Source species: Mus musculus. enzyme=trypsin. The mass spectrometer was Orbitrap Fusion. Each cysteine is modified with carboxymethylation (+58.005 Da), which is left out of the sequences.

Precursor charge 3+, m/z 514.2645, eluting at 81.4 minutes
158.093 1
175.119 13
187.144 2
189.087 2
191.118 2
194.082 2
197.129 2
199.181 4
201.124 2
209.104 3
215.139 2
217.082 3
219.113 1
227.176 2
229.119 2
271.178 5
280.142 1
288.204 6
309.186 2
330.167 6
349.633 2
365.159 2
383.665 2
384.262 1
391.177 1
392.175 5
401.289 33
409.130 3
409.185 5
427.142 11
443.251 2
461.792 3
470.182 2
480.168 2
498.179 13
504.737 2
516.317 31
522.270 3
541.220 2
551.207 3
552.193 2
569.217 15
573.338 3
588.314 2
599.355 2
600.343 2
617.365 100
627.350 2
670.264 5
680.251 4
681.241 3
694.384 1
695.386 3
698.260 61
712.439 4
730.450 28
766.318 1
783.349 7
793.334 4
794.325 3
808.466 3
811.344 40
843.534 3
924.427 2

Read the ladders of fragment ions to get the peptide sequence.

The 3+ precursor at m/z 514.2645 corresponds to a neutral mass of 1539.772 Da.

In the y series, reading runs from the C-terminus and begins at water plus a proton (19.018):
y1 175.119: +156.101 = R
y2 288.204: +113.085 = L/I
y3 401.289: +113.085 = L/I
y4 516.317: +115.028 = D
y5 617.365: +101.048 = T
y6 730.450: +113.085 = L/I
y7 843.534: +113.084 = L/I
Subtracting the last y ion from MH+: 697.24 = an open gap

b series (read from the N-terminus; start 1.007, a proton):
b ion 427.142: +426.135 = an open gap
b ion 498.179: +71.037 = A
b ion 569.217: +71.038 = A
b ion 698.260: +129.043 = E
b ion 811.344: +113.084 = L/I
b ion 924.427: +113.083 = L/I

The steps fix <426.135>AAELLTDLLR, where a mass stands for residues that they leave open. Any L could be I.

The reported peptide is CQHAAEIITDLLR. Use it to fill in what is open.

426.135 Da is C[+58.0055]QH, whose residues add up to 426.132.
Its calculated mass is 1539.772 Da, and the precursor gives 1539.772.

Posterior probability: 0.99
Peak annotations:
* 158.09 = y1-NH3
* 175.12 = y1
* 187.14 = int. IT-CO
* 189.09 = int. TD-CO
* 197.13 = int. IT-H2O
* 199.18 = int. II-CO
* 201.12 = int. DL-CO
* 209.10 = int. HA
* 215.14 = int. IT
* 217.08 = int. TD
* 227.18 = int. II
* 229.12 = int. DL
* 271.18 = y2-NH3
* 280.14 = int. HAA
* 288.20 = y2
* 309.19 = y5++
* 330.17 = int. ITD
* 349.63 = b6++
* 384.26 = y3-NH3
* 401.29 = y3
* 409.13 = b3-H2O
* 409.19 = int. HAAE
* 427.14 = b3
* 443.25 = int. IITD
* 470.18 = a4
* 480.17 = b4-H2O
* 498.18 = b4
* 516.32 = y4
* 541.22 = a5
* 551.21 = b5-H2O
* 552.19 = b5-NH3
* 569.22 = b5
* 599.36 = y5-H2O
* 600.34 = y5-NH3
* 617.37 = y5
* 670.26 = a6
* 680.25 = b6-H2O
* 698.26 = b6
* 712.44 = y6-H2O
* 730.45 = y6
* 783.35 = a7
* 793.33 = b7-H2O
* 794.33 = b7-NH3
* 811.34 = b7
* 843.53 = y7
* 924.43 = b8